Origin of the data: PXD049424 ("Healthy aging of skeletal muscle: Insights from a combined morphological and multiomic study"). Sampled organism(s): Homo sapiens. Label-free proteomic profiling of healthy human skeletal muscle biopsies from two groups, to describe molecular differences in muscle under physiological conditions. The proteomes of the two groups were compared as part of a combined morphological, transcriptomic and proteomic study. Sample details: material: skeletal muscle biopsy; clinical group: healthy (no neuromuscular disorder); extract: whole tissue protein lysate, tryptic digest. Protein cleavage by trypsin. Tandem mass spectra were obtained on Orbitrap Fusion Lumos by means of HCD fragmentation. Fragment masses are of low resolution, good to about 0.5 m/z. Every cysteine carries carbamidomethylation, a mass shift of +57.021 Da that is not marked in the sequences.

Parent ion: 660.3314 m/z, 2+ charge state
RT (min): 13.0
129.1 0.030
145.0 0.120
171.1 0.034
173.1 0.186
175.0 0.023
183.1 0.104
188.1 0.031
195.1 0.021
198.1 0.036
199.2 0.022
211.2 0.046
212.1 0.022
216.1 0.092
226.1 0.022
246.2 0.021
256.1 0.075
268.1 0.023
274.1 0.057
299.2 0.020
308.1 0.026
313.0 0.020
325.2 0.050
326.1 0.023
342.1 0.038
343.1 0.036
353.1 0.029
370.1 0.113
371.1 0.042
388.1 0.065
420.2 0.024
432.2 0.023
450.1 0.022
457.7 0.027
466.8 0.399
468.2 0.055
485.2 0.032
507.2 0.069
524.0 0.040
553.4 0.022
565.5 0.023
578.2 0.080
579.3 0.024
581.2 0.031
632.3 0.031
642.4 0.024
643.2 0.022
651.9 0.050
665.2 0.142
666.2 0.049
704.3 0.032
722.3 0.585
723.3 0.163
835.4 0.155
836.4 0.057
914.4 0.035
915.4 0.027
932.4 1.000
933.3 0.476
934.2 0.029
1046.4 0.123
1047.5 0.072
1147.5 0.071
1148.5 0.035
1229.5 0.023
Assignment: TATNPIGSASSSAR
Confidence: high, 99%
Other candidates: nothing close
Chemical formula: C52H90N18O22
Calculated monoisotopic mass: 1318.6477 Da
Precursor mass error: +0.4 ppm
Explained intensity: 79%
Cleavages seen: 10 of 13
Peptide ends: one end was not made by the enzyme
Annotated peaks:
145.0	a2
173.1	b2
175.0	y1
256.1	b3-18
274.1	b3
370.1	b4-18
388.1	b4
420.2	y4
466.8	y10(2+)
468.2	b5-17
485.2	b5
507.2	y5
578.2	y6
579.3	y6 13C
581.2	b6-17
665.2	y7
666.2	y7 13C
704.3	y8-18
722.3	y8
723.3	y8 13C
835.4	y9
836.4	y9 13C
914.4	y10-18
932.4	y10
933.3	y10 13C
1046.4	y11
1047.5	y11 13C
1147.5	y12
1148.5	y12 13C